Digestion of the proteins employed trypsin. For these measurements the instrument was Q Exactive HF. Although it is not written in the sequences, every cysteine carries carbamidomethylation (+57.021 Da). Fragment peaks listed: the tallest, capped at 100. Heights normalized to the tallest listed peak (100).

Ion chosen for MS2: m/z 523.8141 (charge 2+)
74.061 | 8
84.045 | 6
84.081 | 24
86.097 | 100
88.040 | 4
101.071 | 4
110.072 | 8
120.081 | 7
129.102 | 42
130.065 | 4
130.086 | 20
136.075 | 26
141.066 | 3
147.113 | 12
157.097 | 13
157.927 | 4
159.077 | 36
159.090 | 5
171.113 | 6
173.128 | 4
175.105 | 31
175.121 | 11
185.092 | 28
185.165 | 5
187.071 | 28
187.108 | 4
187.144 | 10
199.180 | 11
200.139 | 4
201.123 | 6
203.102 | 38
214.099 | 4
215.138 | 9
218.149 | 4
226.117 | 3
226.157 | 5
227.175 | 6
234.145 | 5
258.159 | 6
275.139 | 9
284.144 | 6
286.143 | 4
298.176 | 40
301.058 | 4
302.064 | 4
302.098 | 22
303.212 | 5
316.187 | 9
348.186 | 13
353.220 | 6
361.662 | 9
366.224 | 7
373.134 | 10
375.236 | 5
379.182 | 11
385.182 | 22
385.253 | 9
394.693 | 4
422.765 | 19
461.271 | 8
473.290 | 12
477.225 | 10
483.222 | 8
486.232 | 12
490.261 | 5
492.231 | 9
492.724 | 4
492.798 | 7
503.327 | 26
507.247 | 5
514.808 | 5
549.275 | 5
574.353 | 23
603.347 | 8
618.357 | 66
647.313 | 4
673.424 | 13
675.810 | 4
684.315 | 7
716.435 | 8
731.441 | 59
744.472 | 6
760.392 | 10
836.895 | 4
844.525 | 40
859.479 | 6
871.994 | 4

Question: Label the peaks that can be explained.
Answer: 147.113 [y1 +K], 303.212 [y2 +R], 503.327 [y4 +SI], 618.357 [y5 +D], 731.441 [y6 +L], 366.224 [y6(2+)], 844.525 [y7 +L], 422.765 [y7(2+)], 473.290 [y8(2+) +T], 203.102 [b2 +TT], 316.187 [b3 +L], 129.102 [y1-18], 130.086 [y1-17], 185.092 [b2-18], 298.176 [b3-18], 74.061 [a1], 175.105 [a2], 514.808 [parent-18(2+)], 173.128 [int SI-28], 187.144 [int TL-28], 199.180 [int LL-28], 201.123 [int SI], 215.138 [int TL], 227.175 [int LL], 84.081 [immonium K-17], 86.097 [immonium L/I], 88.040 [immonium D]

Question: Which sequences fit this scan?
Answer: TTLLDSIRK (almost certain, 99%)

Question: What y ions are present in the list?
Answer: y1, y2, y4, y5, y6, y7 and y8.

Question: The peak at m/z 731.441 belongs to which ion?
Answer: m/z 731.441 is assigned as y6, that is, the last 6 residues (LDSIRK), charge 1+.

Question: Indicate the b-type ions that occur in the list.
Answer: b2 and b3.

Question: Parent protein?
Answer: Translation initiation factor IF-2 (infB, A0ABM5LWF1), residues 237 to 245.